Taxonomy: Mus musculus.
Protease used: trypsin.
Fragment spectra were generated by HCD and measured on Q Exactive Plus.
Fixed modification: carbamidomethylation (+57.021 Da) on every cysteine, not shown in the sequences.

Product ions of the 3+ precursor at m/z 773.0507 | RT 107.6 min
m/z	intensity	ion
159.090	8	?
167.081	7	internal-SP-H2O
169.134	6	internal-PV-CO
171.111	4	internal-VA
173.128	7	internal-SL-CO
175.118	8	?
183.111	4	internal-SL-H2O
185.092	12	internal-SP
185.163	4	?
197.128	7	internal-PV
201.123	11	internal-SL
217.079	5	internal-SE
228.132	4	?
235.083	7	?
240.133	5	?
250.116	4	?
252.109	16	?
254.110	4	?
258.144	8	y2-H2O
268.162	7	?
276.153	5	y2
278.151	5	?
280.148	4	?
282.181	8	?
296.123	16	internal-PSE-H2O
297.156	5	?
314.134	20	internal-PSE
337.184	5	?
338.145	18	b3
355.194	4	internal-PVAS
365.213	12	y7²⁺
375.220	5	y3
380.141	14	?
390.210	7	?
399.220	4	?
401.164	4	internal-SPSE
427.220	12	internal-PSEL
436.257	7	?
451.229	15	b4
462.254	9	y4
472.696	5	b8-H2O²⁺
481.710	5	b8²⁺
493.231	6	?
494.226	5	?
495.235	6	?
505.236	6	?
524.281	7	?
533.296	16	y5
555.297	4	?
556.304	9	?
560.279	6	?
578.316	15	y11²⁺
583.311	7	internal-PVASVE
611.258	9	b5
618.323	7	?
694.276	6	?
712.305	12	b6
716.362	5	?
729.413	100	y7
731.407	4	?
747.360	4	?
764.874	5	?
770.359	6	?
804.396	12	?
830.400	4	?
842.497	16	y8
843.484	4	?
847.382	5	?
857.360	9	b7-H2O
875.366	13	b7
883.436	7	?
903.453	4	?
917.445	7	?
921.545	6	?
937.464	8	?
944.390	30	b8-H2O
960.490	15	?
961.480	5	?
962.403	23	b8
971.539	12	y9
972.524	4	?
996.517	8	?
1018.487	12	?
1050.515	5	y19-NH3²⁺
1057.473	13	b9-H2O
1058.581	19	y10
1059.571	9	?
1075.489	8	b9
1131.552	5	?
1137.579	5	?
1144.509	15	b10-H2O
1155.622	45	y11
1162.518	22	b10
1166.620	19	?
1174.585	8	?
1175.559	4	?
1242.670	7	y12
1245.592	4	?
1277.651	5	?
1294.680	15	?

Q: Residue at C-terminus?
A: Lysine, written K.

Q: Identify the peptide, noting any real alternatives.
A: AEHICTYSLSPSELPVASVEK (confidence 0.99)
Probable second peptide in the scan: NHQGLLLMDTTFR/2 at m/z 773.39, with 175.12 [y1]; 252.11 [b2]; 524.28 [y4]; 883.44 [y7]; 996.52 [y8]; 1166.62 [y10]; 1294.68 [y11]